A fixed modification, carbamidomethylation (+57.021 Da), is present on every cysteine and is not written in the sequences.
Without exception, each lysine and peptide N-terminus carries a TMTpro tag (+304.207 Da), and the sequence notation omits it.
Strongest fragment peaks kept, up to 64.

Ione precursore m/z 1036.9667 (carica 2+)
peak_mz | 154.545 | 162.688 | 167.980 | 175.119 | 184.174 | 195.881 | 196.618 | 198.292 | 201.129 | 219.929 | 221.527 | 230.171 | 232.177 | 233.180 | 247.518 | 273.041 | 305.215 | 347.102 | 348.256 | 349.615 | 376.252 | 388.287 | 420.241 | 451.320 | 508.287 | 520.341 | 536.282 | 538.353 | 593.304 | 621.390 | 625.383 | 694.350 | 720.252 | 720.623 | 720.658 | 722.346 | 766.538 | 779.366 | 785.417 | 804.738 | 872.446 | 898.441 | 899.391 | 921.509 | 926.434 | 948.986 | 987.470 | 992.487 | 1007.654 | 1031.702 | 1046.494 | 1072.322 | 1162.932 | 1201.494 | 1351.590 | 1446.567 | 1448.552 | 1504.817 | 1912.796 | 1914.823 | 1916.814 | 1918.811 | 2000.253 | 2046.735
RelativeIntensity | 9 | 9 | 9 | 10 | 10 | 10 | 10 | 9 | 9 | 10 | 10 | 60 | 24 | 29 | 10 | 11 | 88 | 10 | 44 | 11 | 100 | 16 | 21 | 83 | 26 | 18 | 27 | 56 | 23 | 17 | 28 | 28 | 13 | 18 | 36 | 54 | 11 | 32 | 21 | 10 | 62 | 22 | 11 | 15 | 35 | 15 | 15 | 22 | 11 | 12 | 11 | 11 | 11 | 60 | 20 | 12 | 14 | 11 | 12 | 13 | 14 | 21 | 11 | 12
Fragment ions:
y1: 451.320
y2: 538.353
y3: 625.383
y4: 785.417
y5: 872.446
y6: 987.470
y9: 1351.590
b1: 376.252
b2: 536.282
b3: 593.304
b4: 722.346
b5: 779.366
b6: 926.434
b8: 1201.494
b10: 1448.552
y2-H2O: 520.341
a1: 348.256
a2: 508.287
a4: 694.350
a6: 898.441
internal CGE: 347.102
whole tag: 305.215
Proposed peptide: ACGEGFCDSCSSK (99%)
Modified residues: only the fixed ones; Calculated mass: 2071.9258 Da; Source protein: Zinc finger FYVE domain-containing protein 1 (Zfyve1, D4A3T4); Protein positions: 622-634; Taxon: Rattus norvegicus; Measured neutral mass: 2071.919 Da; Residues whose order the peaks leave open: none

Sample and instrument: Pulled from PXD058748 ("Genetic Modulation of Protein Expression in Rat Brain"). Source organism: Rattus norvegicus. The sample: material: whole brain. enzyme=trypsin. Mass spectrometer Orbitrap Fusion, fragmentation HCD.